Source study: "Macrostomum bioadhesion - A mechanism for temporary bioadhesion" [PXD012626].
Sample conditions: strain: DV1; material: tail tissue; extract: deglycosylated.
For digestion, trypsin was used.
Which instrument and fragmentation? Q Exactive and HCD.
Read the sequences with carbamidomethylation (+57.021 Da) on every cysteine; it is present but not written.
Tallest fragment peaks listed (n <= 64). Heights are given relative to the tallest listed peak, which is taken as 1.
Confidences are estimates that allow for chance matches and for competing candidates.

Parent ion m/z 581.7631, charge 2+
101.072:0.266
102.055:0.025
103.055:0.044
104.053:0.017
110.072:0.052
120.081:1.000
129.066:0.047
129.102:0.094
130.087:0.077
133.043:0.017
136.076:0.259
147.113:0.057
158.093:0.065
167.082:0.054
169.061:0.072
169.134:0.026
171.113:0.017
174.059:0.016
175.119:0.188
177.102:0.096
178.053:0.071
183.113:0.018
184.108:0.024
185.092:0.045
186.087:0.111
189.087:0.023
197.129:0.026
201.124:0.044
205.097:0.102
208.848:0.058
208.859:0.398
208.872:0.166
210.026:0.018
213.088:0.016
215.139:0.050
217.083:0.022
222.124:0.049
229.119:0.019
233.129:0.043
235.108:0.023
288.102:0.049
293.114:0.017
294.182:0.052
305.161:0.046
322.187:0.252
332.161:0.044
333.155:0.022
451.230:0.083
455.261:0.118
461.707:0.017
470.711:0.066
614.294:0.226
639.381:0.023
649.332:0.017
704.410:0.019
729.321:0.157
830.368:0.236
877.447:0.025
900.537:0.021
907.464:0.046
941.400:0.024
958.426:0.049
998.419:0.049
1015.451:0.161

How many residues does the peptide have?
The peptide is 9 residues long.

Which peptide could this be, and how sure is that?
{"FGQTDYEFR": 0.99}

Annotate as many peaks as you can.
120.081  immonium F
101.072  immonium Q
136.076  immonium Y
322.187  y2
830.368  y6
614.294  y4
175.119  y1
1015.451  y8
729.321  y5
186.087  GQ internal
205.097  b2
177.102  a2
451.230  y3
470.711  y7-H2O²⁺
158.093  y1-NH3
958.426  y7
998.419  y8-NH3
305.161  a3
102.055  immonium E
941.400  y7-NH3
189.087  TD-CO internal
333.155  b3
217.083  TD internal
293.114  YE internal

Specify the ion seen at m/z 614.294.
m/z 614.294 represents y4, namely the last 4 residues (YEFR), charge 1+.

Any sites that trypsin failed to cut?
Missed sites: 0.

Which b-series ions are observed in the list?
b2 and b3.

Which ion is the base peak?
m/z 120.081 is due to immonium F, that is, the immonium ion of phenylalanine.